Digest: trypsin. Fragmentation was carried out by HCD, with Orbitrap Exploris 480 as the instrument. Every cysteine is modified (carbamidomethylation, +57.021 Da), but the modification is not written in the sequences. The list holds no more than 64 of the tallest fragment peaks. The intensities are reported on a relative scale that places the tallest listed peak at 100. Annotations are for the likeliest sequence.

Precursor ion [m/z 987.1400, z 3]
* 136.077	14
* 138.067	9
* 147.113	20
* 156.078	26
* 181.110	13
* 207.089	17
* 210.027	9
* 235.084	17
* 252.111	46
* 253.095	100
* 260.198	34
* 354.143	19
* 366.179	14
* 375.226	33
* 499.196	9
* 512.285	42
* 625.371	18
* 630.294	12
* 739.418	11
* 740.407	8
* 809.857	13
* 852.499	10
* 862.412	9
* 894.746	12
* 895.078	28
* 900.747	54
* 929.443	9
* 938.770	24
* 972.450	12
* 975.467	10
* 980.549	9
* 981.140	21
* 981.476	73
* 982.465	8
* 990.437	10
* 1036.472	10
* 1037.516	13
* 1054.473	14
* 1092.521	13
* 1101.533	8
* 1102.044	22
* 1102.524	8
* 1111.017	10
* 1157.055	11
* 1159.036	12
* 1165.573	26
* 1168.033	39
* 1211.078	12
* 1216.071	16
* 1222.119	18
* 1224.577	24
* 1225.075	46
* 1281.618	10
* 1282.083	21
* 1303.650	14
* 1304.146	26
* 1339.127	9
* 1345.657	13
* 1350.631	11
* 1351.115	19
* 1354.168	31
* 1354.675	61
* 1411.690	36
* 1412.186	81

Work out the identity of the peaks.
147.113 = y1, 260.198 = y2, 375.226 = y3, 512.285 = y4, 625.371 = y5, 739.418 = y6, 852.499 = y7, 980.549 = y8, 1101.533 = y18++, 1165.573 = y19++, 1222.119 = y20++, 1303.650 = y21++, 1354.168 = y22++, 1411.690 = y23++, 253.095 = b2, 354.143 = b3, 630.294 = b5, 809.857 = b13++, 990.437 = b16++, 1054.473 = b17++, 1111.017 = b18++, 1168.033 = b19++, 1224.577 = b20++, 1350.631 = b22++, 1092.521 = y18-H2O++, 1157.055 = y19-NH3++, 1345.657 = y22-NH3++, 235.084 = b2-H2O, 499.196 = b4-H2O, 1159.036 = b19-H2O++, 1216.071 = b20-NH3++, 981.140 = precursor-H2O+++, 981.476 = precursor-NH3+++, 366.179 = internal IHD, 136.077 = immonium Y, 1225.075 = b20++ isotope, 1304.146 = y21++ isotope, 1354.675 = y22++ isotope, 1412.186 = y23++ isotope

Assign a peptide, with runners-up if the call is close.
HN(+0.98)TYLQECTGQREPTYQLNIHDIK
How sure: good

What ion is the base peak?
The peak at m/z 253.095 comes from b2, that is, the first 2 residues (HN), charge 1+.

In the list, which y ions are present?
y1, y2, y3, y4, y5, y6, y7, y8, y18, y19, y20, y21, y22 and y23.

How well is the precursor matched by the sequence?
The error is +1.7 ppm, given a calculated m/z of 987.1383.

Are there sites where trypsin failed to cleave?
Yes, 1; the enzyme did not cut after R12.